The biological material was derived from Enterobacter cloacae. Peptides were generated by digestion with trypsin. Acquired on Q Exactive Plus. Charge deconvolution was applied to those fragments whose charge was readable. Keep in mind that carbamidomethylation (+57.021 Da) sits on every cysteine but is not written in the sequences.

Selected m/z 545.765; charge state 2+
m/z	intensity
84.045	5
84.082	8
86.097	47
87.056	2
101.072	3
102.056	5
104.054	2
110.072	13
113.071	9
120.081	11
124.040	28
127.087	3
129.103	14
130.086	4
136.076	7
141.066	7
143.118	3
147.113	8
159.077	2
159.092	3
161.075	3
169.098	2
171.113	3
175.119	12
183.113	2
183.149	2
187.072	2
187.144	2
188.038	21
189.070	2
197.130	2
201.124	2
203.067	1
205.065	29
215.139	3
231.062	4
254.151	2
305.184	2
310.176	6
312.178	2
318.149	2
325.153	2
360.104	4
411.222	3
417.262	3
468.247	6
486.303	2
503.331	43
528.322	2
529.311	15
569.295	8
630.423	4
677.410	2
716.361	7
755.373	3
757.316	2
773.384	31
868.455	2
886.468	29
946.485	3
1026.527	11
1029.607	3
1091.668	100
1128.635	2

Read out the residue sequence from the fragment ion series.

Precursor at m/z 545.765 and 2+, hence neutral mass 1089.515 Da.

y series from the C-terminal end, starting value H2O + H+ (19.018):
y1 147.113: +128.095 = K
y2 310.176: +163.063 = Y
y3 411.222: +101.046 = T
y4 468.247: +57.025 = G
y5 569.295: +101.048 = T
y6 716.361: +147.066 = F
y7 773.384: +57.023 = G
y8 886.468: +113.084 = L/I
Interval from the last y ion to the full peptide (MH+): 204.05 = a gap that fits G + M(+15.99) (order open)

b ladder, starting at 1.007 for a proton, read from the N-terminus:
b2 205.065: +204.058 = a gap that fits G + M(+15.99) (order open)
b3 318.149: +113.084 = L/I

Partial sequence: [gap 204.058]LGFTGTYK. L stands for leucine or isoleucine, which have the same mass.

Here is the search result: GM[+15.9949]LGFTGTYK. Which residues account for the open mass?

The gap of 204.058 is GM[+15.9949], calculated 204.057.
The peptide's calculated mass is 1089.516 Da.

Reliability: very high, 99%
Fragment annotation:
mz,ion
84.082,Imm-K-NH3
86.097,Imm-L/I
104.054,Imm-M
120.081,Imm-F
129.103,y1-H2O
130.086,y1-NH3
136.076,Imm-Y
141.066,b2-CH4SO
147.113,y1
205.065,b2
254.151,b3-CH4SO
310.176,y2
318.149,b3
411.222,y3
468.247,y4
569.295,y5
716.361,y6
755.373,y7-H2O
773.384,y7
868.455,y8-H2O
886.468,y8